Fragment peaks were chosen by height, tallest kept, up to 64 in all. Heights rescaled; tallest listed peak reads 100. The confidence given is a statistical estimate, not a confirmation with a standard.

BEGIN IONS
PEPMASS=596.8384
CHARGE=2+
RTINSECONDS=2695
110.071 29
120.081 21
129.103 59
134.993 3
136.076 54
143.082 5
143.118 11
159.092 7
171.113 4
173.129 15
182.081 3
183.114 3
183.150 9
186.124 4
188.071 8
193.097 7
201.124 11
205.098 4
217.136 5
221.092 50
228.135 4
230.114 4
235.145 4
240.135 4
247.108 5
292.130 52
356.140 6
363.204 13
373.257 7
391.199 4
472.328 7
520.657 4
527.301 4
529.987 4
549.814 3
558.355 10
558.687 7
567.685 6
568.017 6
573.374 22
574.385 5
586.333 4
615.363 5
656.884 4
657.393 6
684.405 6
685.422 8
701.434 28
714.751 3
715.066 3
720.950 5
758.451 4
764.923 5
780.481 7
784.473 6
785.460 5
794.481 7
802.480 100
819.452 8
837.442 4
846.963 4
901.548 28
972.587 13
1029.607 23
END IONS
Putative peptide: YGAVTQTVRVV, 0.99
Theoretical neutral mass: 1191.6612 Da | Precursor error: +0.9 ppm | Explained intensity: 61% | Bonds covered: 8 of 10 | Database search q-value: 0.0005 | Protein: Phosphomevalonate kinase (PMVK, Q15126) | Protein positions: 122-132 | Order not fixed by the main ion series: R9-V11
Identified fragments: 802.480 (y7), 136.076 (imm. Y), 292.130 (b3), 221.092 (b2), 701.434 (y6), 901.548 (y8), 1029.607 (y10), 573.374 (y5), 173.129 (internal-VT-CO), 363.204 (a4), 972.587 (y9), 143.118 (internal-AV-CO), 201.124 (internal-VT), 373.257 (y3), 193.097 (a2), 472.328 (y4), 684.405 (y6-NH3), 784.473 (y7-H2O), 785.460 (y7-NH3), 230.114 (internal-TQ), 171.113 (internal-AV), 228.135 (internal-GAV), 391.199 (b4), 183.114 (internal-VT-H2O)

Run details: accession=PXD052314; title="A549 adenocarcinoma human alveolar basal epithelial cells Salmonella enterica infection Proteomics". The study's record names Escherichia coli and Homo sapiens. Recorded for this sample: strain: A549; material: cells. Undigested sample; no protease applied. Note that the data were acquired on Orbitrap Exploris 480 with HCD fragmentation.